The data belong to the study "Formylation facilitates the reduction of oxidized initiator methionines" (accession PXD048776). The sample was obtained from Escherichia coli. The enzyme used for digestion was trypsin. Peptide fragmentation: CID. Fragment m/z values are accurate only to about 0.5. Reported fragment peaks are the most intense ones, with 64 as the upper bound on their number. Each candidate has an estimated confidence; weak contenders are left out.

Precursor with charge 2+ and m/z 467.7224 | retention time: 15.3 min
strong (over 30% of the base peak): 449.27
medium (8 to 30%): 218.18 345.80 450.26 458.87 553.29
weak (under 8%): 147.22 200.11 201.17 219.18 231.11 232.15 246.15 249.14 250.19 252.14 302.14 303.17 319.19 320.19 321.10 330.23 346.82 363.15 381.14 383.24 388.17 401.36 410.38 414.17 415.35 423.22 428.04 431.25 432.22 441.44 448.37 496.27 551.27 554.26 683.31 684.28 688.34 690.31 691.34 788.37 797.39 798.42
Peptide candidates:
1. HNSGYSAAK (very likely)
Calculated monoisotopic mass: 933.4304 Da
Mass error: -0.2 ppm
Share of listed intensity explained: 20%
Bonds covered: 4 of 8
Protein: Sorbitol-6-phosphate 2-dehydrogenase (srlD, P05707)
Residues: 150-158
Order not fixed by the main ion series: S3-A7
Explained peaks:
ion	m/z
y1+	147.22
y2-H2O+	200.11
y2+	218.18
b2+	252.14
precursor-H2O++	458.87
y7+	683.31
y7+ isotope	684.28
y8+	797.39
y8+ isotope	798.42